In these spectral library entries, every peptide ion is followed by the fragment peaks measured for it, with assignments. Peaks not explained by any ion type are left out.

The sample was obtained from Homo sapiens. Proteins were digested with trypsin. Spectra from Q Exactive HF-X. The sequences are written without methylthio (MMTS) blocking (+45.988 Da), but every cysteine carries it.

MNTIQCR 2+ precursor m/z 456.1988
101.071	174	imm. Q
104.053	898	imm. M
158.092	319	y1-NH3
175.119	999	y1
229.063	209	b2-NH3
246.090	240	b2
324.116	235	y2
329.124	108	b3-H2O
435.150	273	y3-NH3
452.171	477	y3
565.258	230	y4
666.305	460	y5
762.341	117	y6-H2O
763.326	117	y6-NH3
780.352	334	y6
Reliability: 99%

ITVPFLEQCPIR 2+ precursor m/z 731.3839
175.119	18	y1
187.143	24	a2
197.128	194	b2-H2O
215.139	108	b2
217.134	26	int PF-CO
245.128	32	int PF
296.197	327	b3-H2O
314.208	12	b3
358.211	27	int PFL
385.254	32	y3
487.253	15	int PFLE
534.252	38	y4
574.783	999	y9(2+)
624.318	239	y10(2+)
653.399	19	b6-H2O
662.310	36	y5
722.869	13	precursor-NH3(2+)
791.353	83	y6
904.443	92	y7
1051.498	38	y8
1148.558	602	y9
1247.619	42	y10
Reliability: 99%